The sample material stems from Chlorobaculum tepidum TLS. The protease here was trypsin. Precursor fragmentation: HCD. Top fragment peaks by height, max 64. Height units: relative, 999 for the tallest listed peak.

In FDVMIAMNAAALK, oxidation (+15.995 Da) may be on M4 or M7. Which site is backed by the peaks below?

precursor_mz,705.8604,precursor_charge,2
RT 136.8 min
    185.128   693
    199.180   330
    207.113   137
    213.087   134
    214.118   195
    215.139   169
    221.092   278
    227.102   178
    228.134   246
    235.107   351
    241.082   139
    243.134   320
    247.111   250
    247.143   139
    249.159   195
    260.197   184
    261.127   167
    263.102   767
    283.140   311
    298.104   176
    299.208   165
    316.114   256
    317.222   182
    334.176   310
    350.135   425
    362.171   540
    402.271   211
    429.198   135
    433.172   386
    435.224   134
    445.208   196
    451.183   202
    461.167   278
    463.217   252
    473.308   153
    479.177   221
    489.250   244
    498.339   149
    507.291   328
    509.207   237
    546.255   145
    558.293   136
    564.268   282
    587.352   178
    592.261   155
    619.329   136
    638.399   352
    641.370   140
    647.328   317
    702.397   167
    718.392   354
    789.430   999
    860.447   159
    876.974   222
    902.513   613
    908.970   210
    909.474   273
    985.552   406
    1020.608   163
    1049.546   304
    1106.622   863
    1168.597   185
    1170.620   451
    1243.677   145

Site = M4; peptide = FDVM[Oxidation]IAMNAAALK. y7 at 718.392, y8 at 789.430 and y9 at 902.513 can be explained by M4 but not by M7.

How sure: 99%
Peak assignments:
int AAA: 214.118
a2: 235.107
y2: 260.197
b2: 263.102
a3: 334.176
b3: 362.171
y4: 402.271
b4-CH4SO: 445.208
y5: 473.308
b4: 509.207
b5-CH4SO: 558.293
y6: 587.352
y7: 718.392
y8: 789.430
y9: 902.513
y10-CH4SO: 985.552
y10: 1049.546